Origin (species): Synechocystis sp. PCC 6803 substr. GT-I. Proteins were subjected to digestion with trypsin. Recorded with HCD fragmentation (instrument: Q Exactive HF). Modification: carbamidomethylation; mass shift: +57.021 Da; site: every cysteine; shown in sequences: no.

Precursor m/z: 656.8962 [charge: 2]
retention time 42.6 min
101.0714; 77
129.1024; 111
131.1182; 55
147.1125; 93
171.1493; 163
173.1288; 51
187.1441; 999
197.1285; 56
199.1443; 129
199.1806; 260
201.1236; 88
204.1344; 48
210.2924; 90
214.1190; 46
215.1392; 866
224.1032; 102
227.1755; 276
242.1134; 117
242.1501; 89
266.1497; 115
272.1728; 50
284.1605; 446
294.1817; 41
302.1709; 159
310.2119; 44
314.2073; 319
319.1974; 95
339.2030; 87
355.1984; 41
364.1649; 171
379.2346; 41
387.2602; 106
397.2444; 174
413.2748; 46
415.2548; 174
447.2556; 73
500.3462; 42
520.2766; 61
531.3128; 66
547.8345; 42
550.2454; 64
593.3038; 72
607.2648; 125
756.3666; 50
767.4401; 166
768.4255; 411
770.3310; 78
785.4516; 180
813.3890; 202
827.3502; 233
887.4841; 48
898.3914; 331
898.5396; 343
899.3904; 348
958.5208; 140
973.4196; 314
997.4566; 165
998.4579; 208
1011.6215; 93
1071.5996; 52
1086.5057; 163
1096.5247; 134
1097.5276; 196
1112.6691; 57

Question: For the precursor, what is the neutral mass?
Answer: Taking the proton mass 1.00728 off the m/z and then multiplying by 2 gives 1311.778 Da.

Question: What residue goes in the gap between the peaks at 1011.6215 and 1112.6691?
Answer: Taking the difference yields 101.0476, in agreement with threonine (T), residue mass 101.0477.

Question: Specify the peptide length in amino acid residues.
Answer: A total of 12 residues.

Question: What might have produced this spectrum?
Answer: LSTLIQPLQTAK (99%)

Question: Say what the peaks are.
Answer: y1 = 147.11, y3 = 319.20, y4 = 447.26, y7 = 785.45, y8 = 898.54, y9 = 1011.62, y10 = 1112.67, b2 = 201.12, b3 = 302.17, b4 = 415.25, y1-H2O = 129.10, y7-H2O = 767.44, y7-NH3 = 768.43, y10-H2O 2+ = 547.83, b3-H2O = 284.16, b4-H2O = 397.24, a2 = 173.13, a4 = 387.26, internal IQP = 339.20, immonium Q = 101.07
Looks chimeric with: TIVVAGYGWCGK (2+), giving y2 = 204.13, b2 = 215.14, b3 = 314.21, y3 = 364.16, b4 = 413.27, y4 = 550.25, y5 = 607.26, y6 = 770.33, y7 = 827.35, y8 = 898.39, y9 = 997.46, y10 = 1096.52